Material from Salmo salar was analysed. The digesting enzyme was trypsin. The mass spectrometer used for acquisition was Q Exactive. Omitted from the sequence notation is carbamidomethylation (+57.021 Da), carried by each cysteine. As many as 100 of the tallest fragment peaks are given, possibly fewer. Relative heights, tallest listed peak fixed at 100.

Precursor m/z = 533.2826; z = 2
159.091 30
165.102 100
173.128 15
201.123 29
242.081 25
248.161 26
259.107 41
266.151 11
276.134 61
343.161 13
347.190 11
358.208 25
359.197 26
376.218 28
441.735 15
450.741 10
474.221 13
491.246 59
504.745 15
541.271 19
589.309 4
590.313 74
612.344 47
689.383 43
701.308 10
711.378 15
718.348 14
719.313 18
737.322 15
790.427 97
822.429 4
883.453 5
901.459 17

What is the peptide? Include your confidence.
FQTVVDQTK (0.99)

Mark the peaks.
173.13 (int(TV-CO)), 201.12 (int(TV)), 248.16 (y2), 259.11 (b2-NH3), 276.13 (b2), 343.16 (int(VDQ)), 358.21 (y3-H2O), 376.22 (y3), 450.74 (y8-H2O^2+), 474.22 (y4-NH3), 491.25 (y4), 590.31 (y5), 689.38 (y6), 790.43 (y7), 901.46 (y8-NH3)

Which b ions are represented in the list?
b2.

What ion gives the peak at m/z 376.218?
The identity of the m/z 376.218 peak is y3: the last 3 residues (QTK), charge 1+.

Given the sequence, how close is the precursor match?
The mass error is +0.4 ppm, as the calculated m/z is 533.2824.

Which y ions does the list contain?
y2, y3, y4, y5, y6 and y7.